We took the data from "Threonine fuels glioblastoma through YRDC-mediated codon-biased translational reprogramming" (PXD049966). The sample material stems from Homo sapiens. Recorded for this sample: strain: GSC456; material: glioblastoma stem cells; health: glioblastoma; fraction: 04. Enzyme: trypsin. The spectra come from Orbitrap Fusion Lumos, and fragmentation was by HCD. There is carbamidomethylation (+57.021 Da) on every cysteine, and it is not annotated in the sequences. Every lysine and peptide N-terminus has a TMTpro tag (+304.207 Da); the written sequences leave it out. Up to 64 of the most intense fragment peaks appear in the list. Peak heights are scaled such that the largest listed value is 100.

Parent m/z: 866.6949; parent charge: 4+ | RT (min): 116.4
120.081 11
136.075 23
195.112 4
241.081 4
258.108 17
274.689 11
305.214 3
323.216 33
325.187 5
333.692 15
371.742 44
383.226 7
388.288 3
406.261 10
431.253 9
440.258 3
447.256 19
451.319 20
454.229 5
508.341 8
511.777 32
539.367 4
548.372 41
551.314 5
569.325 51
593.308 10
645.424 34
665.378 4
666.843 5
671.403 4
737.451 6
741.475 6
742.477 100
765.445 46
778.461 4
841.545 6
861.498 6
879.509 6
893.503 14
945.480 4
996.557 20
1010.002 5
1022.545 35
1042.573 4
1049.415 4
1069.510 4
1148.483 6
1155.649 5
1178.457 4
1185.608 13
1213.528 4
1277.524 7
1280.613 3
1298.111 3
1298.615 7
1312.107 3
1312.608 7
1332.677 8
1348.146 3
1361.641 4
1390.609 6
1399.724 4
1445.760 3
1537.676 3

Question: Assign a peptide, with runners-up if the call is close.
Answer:
1. TYPVQEYFLEDCIQM[Oxidation]THFVPPPK (confident, 99%)

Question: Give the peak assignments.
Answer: 120.081: imm(F), 136.075: imm(Y), 195.112: int(PP), 258.108: int(QE), 274.689: y2²⁺, 305.214: intact tag, 323.216: y3²⁺, 325.187: int(PVQ), 371.742: y4²⁺, 406.261: b1, 451.319: y1, 454.229: int(PVQE), 548.372: y2, 551.314: b2-H2O, 569.325: b2, 645.424: y3, 737.451: a4, 742.477: y4, 765.445: b4, 841.545: y5, 893.503: b5, 945.480: y13²⁺, 1010.002: y14²⁺, 1022.545: b6, 1185.608: b7, 1312.107: b18²⁺, 1312.608: b18²⁺ isotope, 1332.677: b8, 1361.641: b19²⁺, 1445.760: b9

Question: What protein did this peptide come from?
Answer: ATP-dependent RNA helicase A (DHX9, Q08211), residues 567 to 589.

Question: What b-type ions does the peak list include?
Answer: b1, b2, b4, b5, b6, b7, b8, b9, b18 and b19.

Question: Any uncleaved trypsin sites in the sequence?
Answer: Missed cleavages: none.

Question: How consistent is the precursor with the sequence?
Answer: Referenced to the computed m/z of 866.6945, the error is +0.5 ppm.